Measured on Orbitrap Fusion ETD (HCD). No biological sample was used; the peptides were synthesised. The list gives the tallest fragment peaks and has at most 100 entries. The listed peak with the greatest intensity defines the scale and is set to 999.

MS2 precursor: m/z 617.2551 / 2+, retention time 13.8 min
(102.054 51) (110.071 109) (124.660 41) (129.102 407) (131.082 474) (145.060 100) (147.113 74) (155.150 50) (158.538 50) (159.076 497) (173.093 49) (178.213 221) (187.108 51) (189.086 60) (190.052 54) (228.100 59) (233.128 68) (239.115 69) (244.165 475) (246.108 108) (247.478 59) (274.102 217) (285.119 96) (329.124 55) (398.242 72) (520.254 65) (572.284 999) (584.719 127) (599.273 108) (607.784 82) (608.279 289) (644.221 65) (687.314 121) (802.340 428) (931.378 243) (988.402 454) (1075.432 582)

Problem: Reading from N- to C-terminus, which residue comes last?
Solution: Lysine, written K.

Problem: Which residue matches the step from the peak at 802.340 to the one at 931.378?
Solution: The separation is 129.038, consistent with glutamate (E) at residue mass 129.043.

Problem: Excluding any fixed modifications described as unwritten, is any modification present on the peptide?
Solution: Yes. Reportable: carbamidomethylation on C9.

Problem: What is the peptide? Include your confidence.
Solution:
#1 SASGEDDPC[+57.0215]APK	very strong

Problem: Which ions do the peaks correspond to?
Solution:
  102.054 immonium E
  129.102 y(1)-H2O
  131.082 a(2)
  145.060 internal SG
  147.113 y(1)
  159.076 b(2)
  228.100 b(3)-H2O
  244.165 y(2)
  246.108 b(3)
  274.102 internal SGE
  285.119 b(4)-H2O
  329.124 internal PC[+57.0215]A
  572.284 y(5)
  644.221 b(7)-H2O
  687.314 y(6)
  802.340 y(7)
  931.378 y(8)
  988.402 y(9)
  1075.432 y(10)

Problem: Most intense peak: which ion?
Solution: The signal at m/z 572.284 is annotated y(5): the last 5 residues (PCAPK), charge 1+.